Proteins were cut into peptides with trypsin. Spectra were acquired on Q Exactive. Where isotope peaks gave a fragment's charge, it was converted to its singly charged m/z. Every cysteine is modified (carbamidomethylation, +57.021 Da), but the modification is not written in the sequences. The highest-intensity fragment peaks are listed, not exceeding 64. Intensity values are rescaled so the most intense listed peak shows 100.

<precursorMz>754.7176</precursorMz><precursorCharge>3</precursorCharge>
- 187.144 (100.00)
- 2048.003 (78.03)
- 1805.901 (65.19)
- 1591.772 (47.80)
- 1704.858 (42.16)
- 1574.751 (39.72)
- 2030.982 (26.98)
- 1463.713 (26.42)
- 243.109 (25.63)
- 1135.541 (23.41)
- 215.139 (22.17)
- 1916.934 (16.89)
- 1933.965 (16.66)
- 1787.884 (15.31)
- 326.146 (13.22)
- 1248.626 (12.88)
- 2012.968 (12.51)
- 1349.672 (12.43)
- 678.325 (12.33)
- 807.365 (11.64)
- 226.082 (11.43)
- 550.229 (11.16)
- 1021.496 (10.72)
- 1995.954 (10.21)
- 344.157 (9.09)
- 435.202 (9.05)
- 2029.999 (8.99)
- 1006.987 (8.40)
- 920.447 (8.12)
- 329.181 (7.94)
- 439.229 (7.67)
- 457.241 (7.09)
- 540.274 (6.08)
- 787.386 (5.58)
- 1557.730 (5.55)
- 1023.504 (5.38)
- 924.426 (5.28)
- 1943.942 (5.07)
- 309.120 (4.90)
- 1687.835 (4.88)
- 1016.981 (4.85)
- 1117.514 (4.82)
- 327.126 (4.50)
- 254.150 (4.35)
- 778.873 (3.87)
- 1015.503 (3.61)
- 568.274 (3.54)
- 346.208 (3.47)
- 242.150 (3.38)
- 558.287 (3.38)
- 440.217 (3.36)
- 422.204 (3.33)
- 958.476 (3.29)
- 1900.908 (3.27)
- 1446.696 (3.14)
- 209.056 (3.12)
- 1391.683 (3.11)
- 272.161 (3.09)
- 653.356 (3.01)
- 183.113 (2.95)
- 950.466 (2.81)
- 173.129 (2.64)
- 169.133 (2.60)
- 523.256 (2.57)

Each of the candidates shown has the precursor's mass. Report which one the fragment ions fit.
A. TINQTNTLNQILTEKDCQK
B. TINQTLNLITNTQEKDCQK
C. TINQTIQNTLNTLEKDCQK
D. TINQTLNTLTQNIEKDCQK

Candidate C.

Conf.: 99%
Peak identities:
435.202 → y3+ +CQK
550.229 → y4+ +D
678.325 → y5+ +K
807.365 → y6+ +E
920.447 → y7+ +L
1021.496 → y8+ +T
1135.541 → y9+ +N
568.274 → y9++
1248.626 → y10+ +L
1349.672 → y11+ +T
1463.713 → y12+ +N
1591.772 → y13+ +Q
1704.858 → y14+ +I
1805.901 → y15+ +T
1933.965 → y16+ +Q
2048.003 → y17+ +N
215.139 → b2+ +TI
329.181 → b3+ +N
457.241 → b4+ +Q
558.287 → b5+ +T
1446.696 → y12-NH3+
1574.751 → y13-NH3+
787.386 → y13-H2O++
1687.835 → y14-NH3+
1787.884 → y15-H2O+
1916.934 → y16-NH3+
958.476 → y16-H2O++
2029.999 → y17-H2O+
2030.982 → y17-NH3+
1015.503 → y17-H2O++
439.229 → b4-H2O+
440.217 → b4-NH3+
540.274 → b5-H2O+
653.356 → b6-H2O+
187.144 → a2+
242.150 → internal IQ
243.109 → internal NQ
326.146 → internal NQT-H2O
344.157 → internal NQT